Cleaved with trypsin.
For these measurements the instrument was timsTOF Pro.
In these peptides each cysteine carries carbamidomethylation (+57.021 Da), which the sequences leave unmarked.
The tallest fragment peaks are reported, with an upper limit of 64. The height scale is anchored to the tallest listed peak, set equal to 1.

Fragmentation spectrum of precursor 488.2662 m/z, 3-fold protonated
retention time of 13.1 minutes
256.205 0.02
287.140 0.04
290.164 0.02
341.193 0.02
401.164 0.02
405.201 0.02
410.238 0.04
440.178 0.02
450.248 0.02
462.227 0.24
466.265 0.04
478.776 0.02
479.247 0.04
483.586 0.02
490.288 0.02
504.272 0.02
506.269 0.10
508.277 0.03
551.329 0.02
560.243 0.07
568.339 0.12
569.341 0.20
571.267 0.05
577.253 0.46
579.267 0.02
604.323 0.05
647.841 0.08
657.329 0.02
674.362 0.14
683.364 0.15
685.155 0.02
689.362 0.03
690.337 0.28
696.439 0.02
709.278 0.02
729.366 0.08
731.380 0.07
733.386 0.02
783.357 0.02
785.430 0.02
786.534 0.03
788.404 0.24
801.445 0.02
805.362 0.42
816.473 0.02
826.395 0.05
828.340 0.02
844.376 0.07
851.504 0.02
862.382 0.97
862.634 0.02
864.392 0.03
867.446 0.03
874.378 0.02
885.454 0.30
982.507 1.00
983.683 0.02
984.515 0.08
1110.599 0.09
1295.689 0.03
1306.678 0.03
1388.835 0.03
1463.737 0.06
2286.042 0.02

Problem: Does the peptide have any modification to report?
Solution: Modifications to report: none.

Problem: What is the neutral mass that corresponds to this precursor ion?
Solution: By the relation M = (m/z − 1.00728) × 3, M is 1461.777 Da.

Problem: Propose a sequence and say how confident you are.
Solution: PASPKPPGGPATVMR
Est. probability: 99%

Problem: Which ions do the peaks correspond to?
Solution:
mz,ion
410.238,internal SPKP
506.269,y4
604.323,y12 2+
647.841,y13 2+
657.329,y6-NH3
674.362,y6
683.364,y14 2+
731.380,y7
788.404,y8
867.446,y9-H2O
885.454,y9
982.507,y10
1110.599,y11

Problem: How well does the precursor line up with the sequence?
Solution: Against the calculated m/z of 488.2660, the error is +0.4 ppm.